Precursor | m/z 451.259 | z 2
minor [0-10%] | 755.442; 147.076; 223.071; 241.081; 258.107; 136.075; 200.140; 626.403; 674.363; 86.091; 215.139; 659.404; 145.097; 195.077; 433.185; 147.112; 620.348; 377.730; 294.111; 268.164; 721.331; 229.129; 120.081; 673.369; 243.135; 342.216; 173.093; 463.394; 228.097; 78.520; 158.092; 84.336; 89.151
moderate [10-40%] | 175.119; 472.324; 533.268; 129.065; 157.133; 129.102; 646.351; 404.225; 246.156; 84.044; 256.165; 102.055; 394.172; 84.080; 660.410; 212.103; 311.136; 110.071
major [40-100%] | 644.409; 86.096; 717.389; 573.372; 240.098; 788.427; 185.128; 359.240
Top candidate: LAALEAASR
Estimated confidence: leaning
Next best: IAALEAASR (doubtful)
The sequence fits with Ile and with Leu.
Measured neutral mass: 900.503 Da
Peak labels (best match): 84.044 is imm(E-H2O), 86.096 is imm(L/I), 102.055 is imm(E), 157.133 is a2, 158.092 is y1-NH3, 175.119 is y1, 185.128 is b2, 256.165 is b3, 404.225 is y4, 533.268 is y5, 646.351 is y6, 717.389 is y7, 788.427 is y8
Further peaks fit a co-eluting peptide: EQATLLAR, 2+, precursor 451.26. Ions: 246.156 is y2, 258.107 is b2, 359.240 is y3, 472.324 is y4, 573.372 is y5, 644.409 is y6

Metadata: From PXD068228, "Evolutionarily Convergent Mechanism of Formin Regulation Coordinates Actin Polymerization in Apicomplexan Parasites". This one is from Toxoplasma gondii ME49. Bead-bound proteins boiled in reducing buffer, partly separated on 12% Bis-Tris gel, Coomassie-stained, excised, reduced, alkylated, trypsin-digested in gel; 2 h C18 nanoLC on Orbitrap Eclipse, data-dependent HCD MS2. The sample: strain: ME49; extract: in-gel tryptic digest. Proteolytic enzyme: trypsin. Spectra were acquired on Orbitrap Eclipse.